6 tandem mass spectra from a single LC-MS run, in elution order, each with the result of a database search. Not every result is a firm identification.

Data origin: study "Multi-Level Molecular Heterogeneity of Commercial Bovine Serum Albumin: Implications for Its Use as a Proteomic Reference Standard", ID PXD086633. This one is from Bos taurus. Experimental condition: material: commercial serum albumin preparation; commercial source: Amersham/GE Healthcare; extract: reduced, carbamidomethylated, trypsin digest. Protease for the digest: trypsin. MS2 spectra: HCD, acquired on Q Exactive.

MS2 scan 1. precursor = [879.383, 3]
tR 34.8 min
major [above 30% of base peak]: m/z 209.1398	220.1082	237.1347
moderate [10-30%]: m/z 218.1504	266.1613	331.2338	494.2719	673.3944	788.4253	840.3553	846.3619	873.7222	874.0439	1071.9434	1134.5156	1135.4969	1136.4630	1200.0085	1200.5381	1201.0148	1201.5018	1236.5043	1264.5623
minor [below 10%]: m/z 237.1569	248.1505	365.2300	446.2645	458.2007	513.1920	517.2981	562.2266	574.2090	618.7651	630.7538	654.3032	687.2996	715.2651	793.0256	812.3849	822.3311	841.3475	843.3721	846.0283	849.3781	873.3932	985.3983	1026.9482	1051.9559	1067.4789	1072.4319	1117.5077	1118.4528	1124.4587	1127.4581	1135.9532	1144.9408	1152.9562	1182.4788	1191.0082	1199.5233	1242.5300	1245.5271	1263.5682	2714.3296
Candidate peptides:
1. VHKEC[Carbamidomethyl]C[Carbamidomethyl]HGDLLEC[Carbamidomethyl]ADDRADLAK plus an aluminium ion in place of three protons (+23.958 Da), site not determined (prob. 90%)
Peak identities: 209.1398 (a2), 218.1504 (y2), 237.1347 (b2), 266.1613 (internal HK), 331.2338 (y3), 365.2300 (b3), 446.2645 (y4), 458.2007 (internal ADDR), 494.2719 (b4), 517.2981 (y5), 574.2090 (b9^2), 630.7538 (b10^2), 654.3032 (b5), 673.3944 (y6), 687.2996 (b11^2), 788.4253 (y7), 843.3721 (y15^2), 846.3619 (y21^3), 1071.9434 (y18^2), 1117.5077 (y10-NH3), 1127.4581 (y19-H2O^2), 1134.5156 (y10), 1136.4630 (y19^2), 1144.9408 (b19-NH3^2), 1201.5018 (b20-NH3^2), 1236.5043 (b21-H2O^2), 1245.5271 (b21^2), 1263.5682 (y11)

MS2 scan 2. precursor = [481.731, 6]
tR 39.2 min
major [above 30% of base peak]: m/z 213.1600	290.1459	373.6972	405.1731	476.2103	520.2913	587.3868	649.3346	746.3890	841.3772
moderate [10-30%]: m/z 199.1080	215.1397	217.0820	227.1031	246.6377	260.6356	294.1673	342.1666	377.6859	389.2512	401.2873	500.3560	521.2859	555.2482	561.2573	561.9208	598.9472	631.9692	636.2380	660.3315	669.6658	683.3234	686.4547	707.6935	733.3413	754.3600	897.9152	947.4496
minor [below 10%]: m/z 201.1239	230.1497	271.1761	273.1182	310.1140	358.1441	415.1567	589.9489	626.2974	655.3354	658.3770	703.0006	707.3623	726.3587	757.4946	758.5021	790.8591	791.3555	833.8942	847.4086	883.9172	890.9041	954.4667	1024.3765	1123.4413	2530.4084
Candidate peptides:
1. LVTDLTKVHKEC[Carbamidomethyl]C[Carbamidomethyl]HGDLLEC[Carbamidomethyl]ADDR at M+1 (prob. 90%)
Elemental formula: C118H194N36O42S3
Monoisotopic mass: 2883.3313 Da
Peak identities: 213.1600 (b2), 273.1182 (y2-NH3), 290.1459 (y2), 310.1140 (y5-NH3^2), 405.1731 (y3), 476.2103 (y4), 631.9692 (b16^3), 636.2380 (y5), 669.6658 (b17^3), 707.3623 (b18^3), 707.6935 (b18^3 iso1), 947.4496 (b16^2)

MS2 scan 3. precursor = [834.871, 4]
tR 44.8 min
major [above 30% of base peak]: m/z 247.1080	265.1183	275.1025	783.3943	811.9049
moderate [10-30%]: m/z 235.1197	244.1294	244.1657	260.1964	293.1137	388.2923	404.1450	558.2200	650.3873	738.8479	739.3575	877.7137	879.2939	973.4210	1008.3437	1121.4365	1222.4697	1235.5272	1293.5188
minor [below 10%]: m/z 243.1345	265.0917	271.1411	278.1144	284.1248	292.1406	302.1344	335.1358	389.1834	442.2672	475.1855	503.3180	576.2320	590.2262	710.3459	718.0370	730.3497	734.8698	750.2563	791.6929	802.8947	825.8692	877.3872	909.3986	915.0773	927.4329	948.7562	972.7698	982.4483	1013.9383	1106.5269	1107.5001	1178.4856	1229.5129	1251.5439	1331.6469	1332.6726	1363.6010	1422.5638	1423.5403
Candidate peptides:
1. EYEATLEEC[Carbamidomethyl]C[Carbamidomethyl]AK[Carbamidomethyl]DDPHAC[Carbamidomethyl]YSTVFDKLK (prob. 10%)
2. EYEATLEEC[Carbamidomethyl]C[Carbamidomethyl]AKDDPH[Carbamidomethyl]AC[Carbamidomethyl]YSTVFDKLK (prob. 5%)
3. EYEATLEEC[Carbamidomethyl]C[Carbamidomethyl]AKD[Carbamidomethyl]DPHAC[Carbamidomethyl]YSTVFDKLK (prob. 5%)
4. EYEATLEEC[Carbamidomethyl]C[Carbamidomethyl]AKDD[Carbamidomethyl]PHAC[Carbamidomethyl]YSTVFDKLK (prob. 5%)
These differ only in where the modification sits.
Peak identities (best match): 260.1964 (y2), 265.1183 (a2), 275.1025 (b2-H2O), 284.1248 (internal EAT-H2O), 293.1137 (b2), 302.1344 (internal EAT), 388.2923 (y3), 404.1450 (b3-H2O), 475.1855 (b4-H2O), 503.3180 (y4), 576.2320 (b5-H2O), 650.3873 (y5), 734.8698 (y12^2), 783.3943 (y13^2), 877.3872 (y21^3), 877.7137 (y21^3 iso1), 915.0773 (y22^3), 948.7562 (y23^3), 1106.5269 (y18^2), 1331.6469 (y11), 1363.6010 (y22-NH3^2)

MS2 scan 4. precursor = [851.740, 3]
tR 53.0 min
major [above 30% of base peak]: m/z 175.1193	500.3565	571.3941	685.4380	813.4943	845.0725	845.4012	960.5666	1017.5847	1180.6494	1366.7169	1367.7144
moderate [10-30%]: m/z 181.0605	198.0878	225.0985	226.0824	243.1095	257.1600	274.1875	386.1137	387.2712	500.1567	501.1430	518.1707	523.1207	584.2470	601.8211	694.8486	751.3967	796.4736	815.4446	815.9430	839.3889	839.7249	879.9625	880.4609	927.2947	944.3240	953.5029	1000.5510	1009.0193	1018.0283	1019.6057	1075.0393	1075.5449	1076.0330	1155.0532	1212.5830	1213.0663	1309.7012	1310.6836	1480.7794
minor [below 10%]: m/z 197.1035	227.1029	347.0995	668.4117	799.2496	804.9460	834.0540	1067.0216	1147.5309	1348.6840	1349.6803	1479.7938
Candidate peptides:
1. QNC[Carbamidomethyl]DQFEKLGEYGFQNALIVR plus an aluminium ion in place of three protons (+23.958 Da), site not determined (prob. 90%)
Peak identities: 175.1193 (y1), 225.0985 (b2-H2O), 226.0824 (b2-NH3), 243.1095 (b2), 257.1600 (y2-NH3), 274.1875 (y2), 386.1137 (b3-NH3), 387.2712 (y3), 500.1567 (b4-H2O), 500.3565 (y4), 501.1430 (b4-NH3), 518.1707 (b4), 571.3941 (y5), 668.4117 (y6-NH3), 685.4380 (y6), 796.4736 (y7-NH3), 813.4943 (y7), 960.5666 (y8), 1000.5510 (y9-NH3), 1017.5847 (y9), 1067.0216 (y18-H2O^2), 1076.0330 (y18^2), 1147.5309 (y19-NH3^2), 1180.6494 (y10), 1213.0663 (y20^2), 1309.7012 (y11), 1349.6803 (y12-NH3), 1366.7169 (y12), 1367.7144 (y12 iso1), 1479.7938 (y13)

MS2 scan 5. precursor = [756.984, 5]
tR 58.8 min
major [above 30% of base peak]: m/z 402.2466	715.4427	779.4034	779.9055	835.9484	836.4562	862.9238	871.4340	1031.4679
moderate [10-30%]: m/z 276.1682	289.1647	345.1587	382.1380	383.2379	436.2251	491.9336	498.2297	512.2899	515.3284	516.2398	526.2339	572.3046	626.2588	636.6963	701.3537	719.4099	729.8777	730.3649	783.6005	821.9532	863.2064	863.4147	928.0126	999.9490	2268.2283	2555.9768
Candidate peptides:
1. FKDLGEEHFK[Carboxymethyl]GLVLIAFSQYLQQC[Carbamidomethyl]PFDEHVK (prob. 25%)
2. FK[Carboxymethyl]DLGEEHFKGLVLIAFSQYLQQC[Carbamidomethyl]PFDEHVK (prob. 10%)
These differ only in where the modification sits.
Peak identities (best match): 276.1682 (b2), 382.1380 (internal DEH), 383.2379 (y3), 436.2251 (y7^2), 512.2899 (y4), 516.2398 (y8^2), 526.2339 (internal FSQY), 626.2588 (internal PFDEH), 730.3649 (b12^2), 779.9055 (b13^2), 836.4562 (b14^2), 871.4340 (y7), 1031.4679 (y8)

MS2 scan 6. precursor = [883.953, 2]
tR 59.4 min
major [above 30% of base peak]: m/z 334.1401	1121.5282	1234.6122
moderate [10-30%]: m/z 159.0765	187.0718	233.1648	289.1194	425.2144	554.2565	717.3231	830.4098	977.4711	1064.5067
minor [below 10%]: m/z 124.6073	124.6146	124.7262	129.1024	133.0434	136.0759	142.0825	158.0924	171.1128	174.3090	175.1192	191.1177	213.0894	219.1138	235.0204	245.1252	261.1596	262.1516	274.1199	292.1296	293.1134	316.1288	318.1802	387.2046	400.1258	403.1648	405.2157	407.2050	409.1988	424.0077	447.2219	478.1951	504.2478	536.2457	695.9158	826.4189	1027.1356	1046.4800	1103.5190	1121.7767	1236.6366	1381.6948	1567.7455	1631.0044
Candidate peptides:
1. AKDAFLGSFLYEYSR (prob. 90%)
Elemental formula: C83H119N19O24
Monoisotopic mass: 1765.8675 Da
Peak identities: 136.0759 (imm. Y), 158.0924 (y1-NH3), 159.0765 (internal DA-CO), 171.1128 (internal LG), 175.1192 (y1), 187.0718 (internal DA), 191.1177 (internal AF-CO), 219.1138 (internal AF), 233.1648 (internal FL-CO), 245.1252 (y2-NH3), 261.1596 (internal FL), 262.1516 (y2), 274.1199 (internal GSF-H2O), 292.1296 (internal GSF), 293.1134 (internal YE), 318.1802 (internal FLG), 334.1401 (internal DAF), 405.2157 (internal FLGS), 407.2050 (y3-H2O), 425.2144 (y3), 447.2219 (internal DAFL), 536.2457 (y4-H2O), 554.2565 (y4), 717.3231 (y5), 830.4098 (y6), 977.4711 (y7), 1064.5067 (y8), 1103.5190 (y9-H2O), 1121.5282 (y9), 1234.6122 (y10), 1567.7455 (y13)